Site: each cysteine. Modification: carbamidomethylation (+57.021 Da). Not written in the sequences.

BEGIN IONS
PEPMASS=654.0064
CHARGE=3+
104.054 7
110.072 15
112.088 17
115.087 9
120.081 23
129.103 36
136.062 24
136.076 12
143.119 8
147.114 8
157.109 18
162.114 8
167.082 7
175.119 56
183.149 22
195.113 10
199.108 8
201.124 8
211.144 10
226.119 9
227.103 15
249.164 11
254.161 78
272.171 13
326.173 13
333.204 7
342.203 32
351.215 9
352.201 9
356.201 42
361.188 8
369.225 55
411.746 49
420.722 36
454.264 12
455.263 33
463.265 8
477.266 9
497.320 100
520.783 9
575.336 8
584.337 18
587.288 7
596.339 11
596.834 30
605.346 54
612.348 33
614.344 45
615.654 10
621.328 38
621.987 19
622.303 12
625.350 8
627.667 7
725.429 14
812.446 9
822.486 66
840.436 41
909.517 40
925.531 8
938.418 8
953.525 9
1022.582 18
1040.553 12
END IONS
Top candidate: RPPPPS(ph)PEISPLDKPPR [99%]
Elemental formula: C85H139N24O27P; Theoretical neutral mass: 1958.9979 Da; Share of listed intensity explained: 66%; Cleavages seen: 11 of 16; Protein match: DH domain-containing protein (NCU10282, A7UW66); Protein's organism: Neurospora crassa; Measured neutral mass: 1958.997 Da; Order taken from the database: R1-P2, P4-E8
Peak annotations:
m/z 497.320: y(4)
m/z 254.161: b(2)
m/z 822.486: y(7)
m/z 175.119: y(1)
m/z 369.225: y(3)
m/z 411.746: y(7)^2
m/z 614.344: b(6)-H3PO4
m/z 356.201: b(7)-H3PO4^2
m/z 840.436: b(8)-H3PO4
m/z 909.517: y(8)
m/z 420.722: b(8)-H3PO4^2
m/z 612.348: y(5)
m/z 455.263: y(8)^2
m/z 183.149: PL-CO internal
m/z 157.109: y(1)-H2O
m/z 112.088: immonium R-NH3
m/z 227.103: PE internal
m/z 725.429: y(6)
m/z 272.171: y(2)
m/z 326.173: PLD internal
m/z 454.264: PLDK internal
m/z 1040.553: b(10)-H3PO4
m/z 249.164: y(4)^2
m/z 211.144: PL internal
m/z 195.113: PP internal
m/z 520.783: b(10)-H3PO4^2
m/z 351.215: b(3)
m/z 477.266: b(9)-H3PO4^2
m/z 953.525: b(9)-H3PO4
m/z 352.201: y(3)-NH3
m/z 199.108: PE-CO internal
m/z 201.124: IS internal
m/z 938.418: b(8)
m/z 333.204: b(3)-H2O

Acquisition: Source species: Neurospora crassa. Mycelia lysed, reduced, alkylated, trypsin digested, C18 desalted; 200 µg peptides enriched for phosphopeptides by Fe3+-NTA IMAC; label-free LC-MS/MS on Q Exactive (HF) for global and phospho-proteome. Sample conditions: strain: FGSC 2489; genotype: wild type; medium: Vogel's salts, pre-grown on 2% sucrose; treatment: cellobiose; dose: 0.5%; time: 2 minute; extract: IMAC phosphopeptide enrichment. Digestion was done with trypsin.